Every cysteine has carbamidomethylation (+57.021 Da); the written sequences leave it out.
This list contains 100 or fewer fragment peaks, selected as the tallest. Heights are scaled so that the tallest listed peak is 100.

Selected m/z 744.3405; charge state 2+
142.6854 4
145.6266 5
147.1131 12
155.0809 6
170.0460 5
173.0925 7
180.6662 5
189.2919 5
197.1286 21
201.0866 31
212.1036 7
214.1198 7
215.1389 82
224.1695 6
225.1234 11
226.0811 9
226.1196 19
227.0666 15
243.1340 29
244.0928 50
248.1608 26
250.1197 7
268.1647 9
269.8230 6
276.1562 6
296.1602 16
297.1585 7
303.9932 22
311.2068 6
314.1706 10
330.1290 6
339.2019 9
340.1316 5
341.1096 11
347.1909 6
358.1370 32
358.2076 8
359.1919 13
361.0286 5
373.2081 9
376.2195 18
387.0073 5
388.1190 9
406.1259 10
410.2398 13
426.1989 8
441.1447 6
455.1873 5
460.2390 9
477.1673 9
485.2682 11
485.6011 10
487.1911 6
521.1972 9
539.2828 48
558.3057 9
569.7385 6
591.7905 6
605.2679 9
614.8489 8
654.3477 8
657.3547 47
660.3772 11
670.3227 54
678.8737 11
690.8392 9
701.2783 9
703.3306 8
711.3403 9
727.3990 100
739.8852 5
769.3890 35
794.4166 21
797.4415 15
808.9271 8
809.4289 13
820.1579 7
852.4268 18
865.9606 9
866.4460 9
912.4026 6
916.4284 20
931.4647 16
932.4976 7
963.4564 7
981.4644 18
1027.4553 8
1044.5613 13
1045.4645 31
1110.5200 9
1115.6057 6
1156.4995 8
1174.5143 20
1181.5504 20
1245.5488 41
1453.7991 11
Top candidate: EIAEEM[+15.9949]VMYQTK
Confidence: confident
Calculated monoisotopic mass: 1486.6684 Da | Explained intensity: 41% | Cleavages seen: 10 of 11 | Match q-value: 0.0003 | Protein: Phosphodiesterase (pde6c, Q6P4P8) | Location: 446-457 | Taxon: Danio rerio | Precursor neutral mass: 1486.666 Da
Fragment matches: y1 147.11 | a2 215.14 | b2-H2O 225.12 | b2 243.13 | y2 248.16 | b3-H2O 296.16 | b3 314.17 | internal AEE 330.13 | y3-H2O 358.21 | y3-NH3 359.19 | y3 376.22 | internal EEM[+15.9949]-H2O 388.12 | internal EEM[+15.9949] 406.13 | internal AEEM[+15.9949] 477.17 | y4 539.28 | y5 670.32 | b6-H2O 701.28 | y6 769.39 | y7-CH4SO 852.43 | y7 916.43 | y8-H2O 1027.46 | y8 1045.46 | y9-CH4SO 1110.52 | y9-H2O 1156.50 | y9 1174.51 | y10-CH4SO 1181.55 | y10 1245.55

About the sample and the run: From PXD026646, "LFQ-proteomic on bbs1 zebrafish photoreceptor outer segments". Taxon: Danio rerio. Recorded for this sample: material: photoreceptor outer segments (retina); genotype: wild type sibling; time: adult, 5 months; extract: sucrose gradient enriched outer segments. Protein digestion was performed with trypsin. Instrument: Q Exactive HF, HCD.